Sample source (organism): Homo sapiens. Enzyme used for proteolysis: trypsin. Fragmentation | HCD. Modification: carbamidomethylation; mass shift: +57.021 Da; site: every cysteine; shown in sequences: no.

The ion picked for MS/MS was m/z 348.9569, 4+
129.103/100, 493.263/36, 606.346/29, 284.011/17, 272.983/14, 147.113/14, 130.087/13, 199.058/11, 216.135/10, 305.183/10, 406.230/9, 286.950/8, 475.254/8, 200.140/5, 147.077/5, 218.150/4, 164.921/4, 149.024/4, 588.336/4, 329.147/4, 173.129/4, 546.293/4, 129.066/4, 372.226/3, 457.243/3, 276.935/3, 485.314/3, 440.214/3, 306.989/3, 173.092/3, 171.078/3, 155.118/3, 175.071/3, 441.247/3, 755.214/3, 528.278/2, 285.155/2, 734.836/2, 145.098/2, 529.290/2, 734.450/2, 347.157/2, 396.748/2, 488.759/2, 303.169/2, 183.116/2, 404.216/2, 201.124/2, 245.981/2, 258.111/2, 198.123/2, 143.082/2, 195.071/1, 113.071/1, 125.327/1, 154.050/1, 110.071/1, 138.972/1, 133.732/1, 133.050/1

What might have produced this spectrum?
ISSKTAAKLSTSAK
ID confidence: 0.99

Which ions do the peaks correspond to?
y1-H2O 129.103
y1-NH3 130.087
y1 147.113
a2 173.129
b2-H2O 183.116
y2-H2O 200.140
b2 201.124
y2 218.150
int(SSK-H2O) 285.155
int(SSK) 303.169
y3 305.183
int(STSA) 347.157
int(KTAA) 372.226
int(SSKT) 404.216
y4 406.230
y5-H2O 475.254
y5 493.263
b6 588.336
y6 606.346
y7 734.450

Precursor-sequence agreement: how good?
The mass error is +0.1 ppm, as the calculated m/z is 348.9569.

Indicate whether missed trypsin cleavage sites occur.
The number of missed sites is 2: after K4 and K8.